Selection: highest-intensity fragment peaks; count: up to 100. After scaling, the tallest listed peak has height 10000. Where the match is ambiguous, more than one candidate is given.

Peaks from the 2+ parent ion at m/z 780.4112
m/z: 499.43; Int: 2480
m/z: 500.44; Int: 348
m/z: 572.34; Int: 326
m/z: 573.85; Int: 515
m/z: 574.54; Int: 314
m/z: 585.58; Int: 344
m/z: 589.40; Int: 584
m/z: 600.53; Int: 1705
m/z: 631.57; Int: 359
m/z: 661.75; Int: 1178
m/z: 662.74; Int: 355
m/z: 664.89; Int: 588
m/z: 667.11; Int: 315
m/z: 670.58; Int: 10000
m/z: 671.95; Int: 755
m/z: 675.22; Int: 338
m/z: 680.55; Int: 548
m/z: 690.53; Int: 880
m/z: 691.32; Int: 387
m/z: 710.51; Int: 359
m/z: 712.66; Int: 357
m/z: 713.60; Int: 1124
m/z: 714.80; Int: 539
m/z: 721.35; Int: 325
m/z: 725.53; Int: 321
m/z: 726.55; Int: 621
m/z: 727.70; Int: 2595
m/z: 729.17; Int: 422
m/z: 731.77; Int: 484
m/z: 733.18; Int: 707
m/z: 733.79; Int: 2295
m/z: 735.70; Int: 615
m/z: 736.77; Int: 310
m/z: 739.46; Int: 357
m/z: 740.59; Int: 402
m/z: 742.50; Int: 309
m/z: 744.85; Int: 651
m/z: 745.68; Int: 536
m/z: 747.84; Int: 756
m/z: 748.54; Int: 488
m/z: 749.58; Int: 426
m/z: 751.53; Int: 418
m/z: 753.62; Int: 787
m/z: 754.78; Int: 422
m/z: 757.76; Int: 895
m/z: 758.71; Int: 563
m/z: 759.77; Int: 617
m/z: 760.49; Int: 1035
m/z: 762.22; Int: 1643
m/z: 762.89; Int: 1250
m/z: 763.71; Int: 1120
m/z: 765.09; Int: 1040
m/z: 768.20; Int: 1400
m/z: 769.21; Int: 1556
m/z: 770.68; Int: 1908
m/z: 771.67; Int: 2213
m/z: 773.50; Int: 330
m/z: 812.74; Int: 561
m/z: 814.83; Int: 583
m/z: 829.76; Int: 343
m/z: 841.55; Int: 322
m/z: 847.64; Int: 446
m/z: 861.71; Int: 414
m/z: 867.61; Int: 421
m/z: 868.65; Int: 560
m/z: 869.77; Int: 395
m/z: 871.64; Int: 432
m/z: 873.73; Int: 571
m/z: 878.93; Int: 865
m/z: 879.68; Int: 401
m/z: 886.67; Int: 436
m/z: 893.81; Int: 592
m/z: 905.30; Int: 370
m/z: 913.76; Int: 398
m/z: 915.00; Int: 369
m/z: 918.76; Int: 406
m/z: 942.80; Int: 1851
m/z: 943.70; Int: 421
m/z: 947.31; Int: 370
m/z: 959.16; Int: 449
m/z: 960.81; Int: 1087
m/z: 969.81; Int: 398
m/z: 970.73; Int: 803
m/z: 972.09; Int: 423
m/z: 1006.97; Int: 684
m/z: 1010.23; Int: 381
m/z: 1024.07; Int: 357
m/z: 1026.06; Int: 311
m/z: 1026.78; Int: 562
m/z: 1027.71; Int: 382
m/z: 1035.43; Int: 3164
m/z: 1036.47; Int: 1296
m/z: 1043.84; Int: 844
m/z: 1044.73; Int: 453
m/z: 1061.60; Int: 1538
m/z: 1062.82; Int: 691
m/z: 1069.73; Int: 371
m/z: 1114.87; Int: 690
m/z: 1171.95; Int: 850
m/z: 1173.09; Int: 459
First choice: GYPAGGSGTVLTPINR 0.99
Mods: none
Molecular formula: C68H110N20O22
Precursor mass error: -1.6 ppm
Explained intensity: 31%
Bonds covered: 9 of 15
Measured neutral mass: 1558.808 Da
Annotation: [(499.43, "y4"), (500.44, "y4 M+1"), (572.34, "b7-H2O"), (600.53, "y5"), (670.58, "y14^2"), (713.60, "y6"), (748.54, "b9"), (771.67, "parent-H2O^2"), (812.74, "y7"), (847.64, "b10"), (913.76, "y8"), (960.81, "b11"), (970.73, "y9"), (1061.60, "b12"), (1114.87, "y11"), (1171.95, "y12"), (1173.09, "y12 M+1")]

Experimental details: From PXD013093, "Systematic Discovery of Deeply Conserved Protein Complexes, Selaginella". organism=Selaginella moellendorffii. Sample details: run type: fraction series; material: green tissue; extract: native protein extract, size exclusion chromatography; fraction: SEC fraction 06. Cleavage enzyme: trypsin. For these measurements the instrument was Orbitrap Fusion Lumos. Fragment m/z values are accurate only to about 0.5.